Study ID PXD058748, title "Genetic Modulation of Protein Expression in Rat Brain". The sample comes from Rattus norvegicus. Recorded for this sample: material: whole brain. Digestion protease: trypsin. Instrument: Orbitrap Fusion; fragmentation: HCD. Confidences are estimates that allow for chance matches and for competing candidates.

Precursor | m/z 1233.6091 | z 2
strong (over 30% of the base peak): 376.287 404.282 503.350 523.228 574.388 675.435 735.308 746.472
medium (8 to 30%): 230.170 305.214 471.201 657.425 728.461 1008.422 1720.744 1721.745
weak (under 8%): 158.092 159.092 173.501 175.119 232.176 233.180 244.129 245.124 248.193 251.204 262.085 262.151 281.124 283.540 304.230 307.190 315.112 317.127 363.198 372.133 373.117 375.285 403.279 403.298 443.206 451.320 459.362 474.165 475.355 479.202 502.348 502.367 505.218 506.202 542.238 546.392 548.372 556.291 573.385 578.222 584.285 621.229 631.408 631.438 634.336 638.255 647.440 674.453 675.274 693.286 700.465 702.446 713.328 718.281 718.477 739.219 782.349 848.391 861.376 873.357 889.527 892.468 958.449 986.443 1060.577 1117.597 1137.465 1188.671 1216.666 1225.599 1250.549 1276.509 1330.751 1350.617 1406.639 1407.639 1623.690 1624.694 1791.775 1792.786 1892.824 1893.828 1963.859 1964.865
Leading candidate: (tmtpro)-VVATAPGC(cam)GVIEC(cam)IPDC(cam)TSR - very high, 99%
Modified residues: a TMTpro tag on the N-terminus, carbamidomethylation on C8, carbamidomethylation on C13 and carbamidomethylation on C17; Precursor mass error: -0.0 ppm; Explained intensity: 80%; Bonds covered: 18 of 19; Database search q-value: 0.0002; Order taken from the database: G7-C8
Matched peaks:
ion	m/z
y1	175.119
y2	262.151
y3	363.198
y4	523.228
y5	638.255
y6	735.308
y7	848.391
y8	1008.422
y9	1137.465
y10	1250.549
y12	1406.639
y14	1623.690
y15	1720.744
y16	1791.775
y17	1892.824
y18	1963.859
b1	404.282
b2	503.350
b3	574.388
b4	675.435
b5	746.472
b8	1060.577
b9	1117.597
b10	1216.666
y1-NH3	158.092
y2-NH3	245.124
y4-H2O	505.218
y4-NH3	506.202
y5-NH3	621.229
y6-NH3	718.281
b4-H2O	657.425
b5-H2O	728.461
a1	376.287
a2	475.355
a3	546.392
a4	647.440
a5	718.477
a10	1188.671
internal-ATA	244.129
internal-C(cam)T	262.085
internal-PGC(cam)	315.112
internal-C(cam)GV	317.127
internal-PGC(cam)G	372.133
internal-PDC(cam)	373.117
internal-PGC(cam)GV	471.201
internal-PDC(cam)T	474.165
internal-PGC(cam)GVI	584.285
intact tag	305.214
y12 isotope	1407.639